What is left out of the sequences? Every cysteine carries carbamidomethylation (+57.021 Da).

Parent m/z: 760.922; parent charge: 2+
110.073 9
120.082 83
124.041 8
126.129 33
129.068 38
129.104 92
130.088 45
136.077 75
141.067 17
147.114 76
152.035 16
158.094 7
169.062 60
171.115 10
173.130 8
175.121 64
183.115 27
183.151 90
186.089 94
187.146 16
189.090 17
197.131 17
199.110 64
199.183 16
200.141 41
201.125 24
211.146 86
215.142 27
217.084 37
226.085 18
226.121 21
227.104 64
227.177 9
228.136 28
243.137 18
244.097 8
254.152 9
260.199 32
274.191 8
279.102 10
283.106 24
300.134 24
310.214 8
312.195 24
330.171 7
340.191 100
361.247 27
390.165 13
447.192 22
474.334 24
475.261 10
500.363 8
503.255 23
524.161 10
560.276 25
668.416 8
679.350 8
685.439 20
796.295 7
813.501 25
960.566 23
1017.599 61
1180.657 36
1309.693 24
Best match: ELM[+15.9949]IGVNFIDIIK, near certain, 98%
Theoretical neutral mass: 1519.8320 Da | Matched intensity: 22% | Observed mass: 1519.829 Da | Order not shown by the fragments: E1-L2, V6-I11
Peak annotations: immonium F = 120.082, y1-H2O = 129.104, y1-NH3 = 130.088, y1 = 147.114, a2 = 215.142, b2 = 243.137, y2 = 260.199, b3 = 390.165, a4 = 475.261, b4 = 503.255, b5 = 560.276

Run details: The material is from Borreliella burgdorferi.